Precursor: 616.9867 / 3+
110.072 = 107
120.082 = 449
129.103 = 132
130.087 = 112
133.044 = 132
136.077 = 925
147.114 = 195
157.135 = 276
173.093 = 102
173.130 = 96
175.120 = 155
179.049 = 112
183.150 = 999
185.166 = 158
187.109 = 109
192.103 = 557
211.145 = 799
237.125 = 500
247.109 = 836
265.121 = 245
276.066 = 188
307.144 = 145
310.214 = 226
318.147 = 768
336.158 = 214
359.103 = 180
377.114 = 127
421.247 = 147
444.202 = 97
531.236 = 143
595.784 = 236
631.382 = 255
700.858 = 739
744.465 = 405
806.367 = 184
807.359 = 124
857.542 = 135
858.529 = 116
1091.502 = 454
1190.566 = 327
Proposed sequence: YTAIPIVGQ(deam)VFQSHC(cam)K
Conf.: medium, 80%
Close rivals: YTAIPIVGQVFQ(deam)SHC(cam)K [very low, 20%]
Positional isomers that this scan does not fully resolve.
Source protein: Microsomal triglyceride transfer protein large subunit (MTTP, P55157); Residues: 284-299
Identified fragments for the first candidate: y1 +K 147.114, y2 +C(cam) 307.144, y3 +H 444.202, y4 +S 531.236, y6 +FQ 806.367, y9 +GQ(deam)V 1091.502, y10 +V 1190.566, y10++ 595.784, y12++ +PI 700.858, b2 +YT 265.121, b3 +A 336.158, y1-H2O 129.103, y1-NH3 130.087, b2-H2O 247.109, b3-H2O 318.147, a2 237.125, int TA 173.093, int IP-CO 183.150, int IP 211.145, int PIV 310.214, immonium H 110.072, immonium F 120.082, immonium C(cam) 133.044, immonium Y 136.077

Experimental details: The sample analysed here came from Homo sapiens. Sample conditions: method: Q Exactive, LC-MS/MS. The digestion used trypsin. Note that fragmentation was by HCD.